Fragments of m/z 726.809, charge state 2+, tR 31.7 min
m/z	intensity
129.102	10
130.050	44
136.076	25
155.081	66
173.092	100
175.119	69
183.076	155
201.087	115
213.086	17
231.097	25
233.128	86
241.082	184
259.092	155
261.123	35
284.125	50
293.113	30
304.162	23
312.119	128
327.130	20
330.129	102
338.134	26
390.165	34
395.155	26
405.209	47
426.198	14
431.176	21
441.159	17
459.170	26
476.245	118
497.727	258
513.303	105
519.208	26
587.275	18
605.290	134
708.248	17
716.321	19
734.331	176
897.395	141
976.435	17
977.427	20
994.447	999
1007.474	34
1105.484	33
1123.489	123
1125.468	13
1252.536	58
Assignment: EAEEPYEEATER, 99%
Share of listed intensity explained: 89% | Bonds covered: 10 of 11 | Protein's organism: Homo sapiens
Annotated peaks:
129.102	10	none
130.050	44	none
136.076	25	imm(Y)
155.081	66	none
173.092	100	a2+
175.119	69	y1+
183.076	155	b2-H2O+
201.087	115	b2+
213.086	17	int TE-H2O
231.097	25	int TE
233.128	86	int PY-CO
241.082	184	int EE-H2O
259.092	155	int EE
261.123	35	int PY
284.125	50	none
293.113	30	int YE
304.162	23	y2+
312.119	128	b3-H2O+
327.130	20	none
330.129	102	b3+
338.134	26	none
390.165	34	int EPY
395.155	26	none
405.209	47	y3+
426.198	14	none
431.176	21	a4+
441.159	17	b4-H2O+
459.170	26	b4+
476.245	118	y4+
497.727	258	y8++
513.303	105	none
519.208	26	int EEPY
587.275	18	y5-H2O+
605.290	134	y5+
708.248	17	none
716.321	19	y6-H2O+
734.331	176	y6+
897.395	141	y7+
976.435	17	y8-H2O+
977.427	20	y8-NH3+
994.447	999	y8+
1007.474	34	none
1105.484	33	y9-H2O+
1123.489	123	y9+
1125.468	13	none
1252.536	58	y10+

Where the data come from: Sampled organism(s): Homo sapiens. How were the ions fragmented? By HCD.